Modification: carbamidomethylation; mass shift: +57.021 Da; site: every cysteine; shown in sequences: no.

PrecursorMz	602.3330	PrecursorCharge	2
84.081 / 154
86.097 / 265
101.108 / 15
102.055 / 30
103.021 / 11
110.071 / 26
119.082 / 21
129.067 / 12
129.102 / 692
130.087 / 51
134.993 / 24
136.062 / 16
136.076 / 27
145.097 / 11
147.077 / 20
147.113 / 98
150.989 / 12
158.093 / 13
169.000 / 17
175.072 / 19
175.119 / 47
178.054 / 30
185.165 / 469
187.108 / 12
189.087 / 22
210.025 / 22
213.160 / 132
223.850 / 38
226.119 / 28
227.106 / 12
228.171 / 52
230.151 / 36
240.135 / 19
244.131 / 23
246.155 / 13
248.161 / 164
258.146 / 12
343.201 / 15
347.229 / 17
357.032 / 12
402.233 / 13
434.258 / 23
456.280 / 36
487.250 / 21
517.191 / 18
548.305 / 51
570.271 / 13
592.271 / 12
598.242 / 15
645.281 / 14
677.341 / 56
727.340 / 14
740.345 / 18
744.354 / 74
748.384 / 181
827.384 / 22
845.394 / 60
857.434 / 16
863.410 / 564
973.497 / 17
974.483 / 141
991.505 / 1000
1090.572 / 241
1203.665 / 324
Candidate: IVKDAENSVTK
Chance of being right: 0.99
Chemical formula: C51H90N14O19 | Precursor error: +0.6 ppm | Matched intensity: 87% | Cleavages seen: 10 of 10 | Observed mass: 1202.651 Da | Stretches of unproven order: none
Fragment assignments:
147.113 → y(1)
248.161 → y(2)
347.229 → y(3)
434.258 → y(4)
548.305 → y(5)
677.341 → y(6)
748.384 → y(7)
863.410 → y(8)
991.505 → y(9)
1090.572 → y(10)
213.160 → b(2)
456.280 → b(4)
857.434 → b(8)
129.102 → y(1)-H2O
130.087 → y(1)-NH3
230.151 → y(2)-H2O
845.394 → y(8)-H2O
973.497 → y(9)-H2O
974.483 → y(9)-NH3
487.250 → y(9)-H2O(2+)
185.165 → a(2)
1203.665 → prec
187.108 → internal SV
228.171 → internal VK
244.131 → internal KD
84.081 → Imm-K-NH3
86.097 → Imm-L/I
101.108 → Imm-K
102.055 → Imm-E

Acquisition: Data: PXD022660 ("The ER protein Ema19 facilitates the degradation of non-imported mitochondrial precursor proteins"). Species listed for the study: Chlamydomonas reinhardtii and Saccharomyces cerevisiae. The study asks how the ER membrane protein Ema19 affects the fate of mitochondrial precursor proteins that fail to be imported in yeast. Sample details: material: cell lysate; medium: full medium with 2% glucose; extract: GFP-Trap co-immunoprecipitation, on-bead tryptic digest. Digestion protease: trypsin. The mass spectrometer was Q Exactive HF. Where isotope peaks gave a fragment's charge, it was converted to its singly charged m/z.